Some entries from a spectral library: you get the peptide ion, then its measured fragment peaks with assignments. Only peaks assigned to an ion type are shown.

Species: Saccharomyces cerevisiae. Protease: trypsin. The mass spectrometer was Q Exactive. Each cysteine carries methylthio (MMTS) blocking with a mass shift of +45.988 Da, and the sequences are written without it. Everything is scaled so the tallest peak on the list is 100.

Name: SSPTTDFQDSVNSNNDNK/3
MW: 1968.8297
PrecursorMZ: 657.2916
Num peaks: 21
147.076 9 a2
147.112 9 y1
175.071 18 b2
181.097 5 int PT-H2O
199.107 5 int PT
202.081 7 int NS
261.154 17 y2
415.181 31 int PTTD
490.225 7 y4
562.251 9 int PTTDF
604.265 10 y5
673.288 5 y6-H2O
690.308 6 int PTTDFQ
691.297 35 y6
787.337 15 y7-H2O
788.319 23 y7-NH3
805.339 100 y7
904.409 7 y8
991.445 9 y9
1089.451 6 y10-NH3
1106.471 9 y10
Posterior probability: 90%

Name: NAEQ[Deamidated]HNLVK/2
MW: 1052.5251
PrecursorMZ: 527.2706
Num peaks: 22
84.045 10 imm E-H2O
84.081 55 imm K-NH3
86.097 45 imm L/I
87.056 29 a1
102.055 25 imm E
110.071 32 imm H
129.102 67 y1-H2O
130.086 49 y1-NH3
147.112 82 y1
158.092 100 a2
186.087 50 b2
246.180 13 y2
315.130 12 b3
348.136 9 b6++
470.245 14 y8++
473.306 13 y4
581.233 9 b5
610.365 28 y5
695.273 14 b6
739.409 38 y6
808.357 10 b7
868.445 42 y7
Posterior probability: 99%

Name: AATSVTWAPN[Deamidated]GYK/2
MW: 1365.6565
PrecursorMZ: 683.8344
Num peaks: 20
115.086 5 a2
129.102 7 y1-H2O
136.075 18 imm Y
143.081 18 b2
147.112 6 y1
173.128 7 int VT-CO
201.122 6 int VT
226.117 4 b3-H2O
244.128 11 b3
288.133 4 int TW
313.151 22 b4-H2O
367.195 21 y3
412.215 7 b5-H2O
482.223 26 y4
579.275 100 y5
650.309 22 y6
836.389 17 y7
937.442 34 y8
1036.498 4 y9
1037.510 5 y9 isotope
Posterior probability: 99%

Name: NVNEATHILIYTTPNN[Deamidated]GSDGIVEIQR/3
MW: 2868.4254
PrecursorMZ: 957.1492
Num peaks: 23
212.102 17 int PN
214.118 8 b2
303.176 7 y2
327.131 4 int PNN[Deamidated]
416.260 20 y3
545.303 25 y4
644.372 44 y5
700.343 49 y13++
726.867 5 b13-H2O++
766.348 22 b7
814.475 62 y7
879.431 56 b8
929.498 16 y8
992.512 71 b9
1016.535 20 y9
1073.556 52 y10
1105.595 81 b10
1188.581 43 y11
1268.657 32 b11
1302.628 22 y12
1351.688 8 b12-H2O
1399.678 100 y13
1500.727 8 y14
Posterior probability: 98%

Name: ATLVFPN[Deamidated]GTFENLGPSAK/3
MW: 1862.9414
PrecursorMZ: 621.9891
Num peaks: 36
129.102 40 y1-H2O
130.086 18 y1-NH3
145.097 15 a2
147.112 28 y1
155.081 16 b2-H2O
173.091 17 b2
185.164 20 int LV-CO
187.144 17 int TL-CO
197.128 6 int TL-H2O
201.124 15 y2-NH3
213.086 18 int PN[Deamidated]
213.159 8 int LV
215.139 6 int TL
218.150 32 y2
249.122 14 int TF
268.165 94 b3-H2O
270.108 14 int PN[Deamidated]G
277.116 7 int FE
286.176 28 b3
313.149 6 int GPSA
357.250 8 a4
385.242 22 b4
402.233 36 y4
459.255 100 y5
572.341 32 y6
647.268 8 int PN[Deamidated]GTFE
657.815 14 y13-H2O++
666.829 31 y13++
686.382 40 y7
740.361 7 y14++
798.399 7 y8-NH3
815.428 42 y8
962.490 24 y9
1120.558 9 y11
1217.579 8 y12-H2O
1235.587 24 y12
Posterior probability: 98%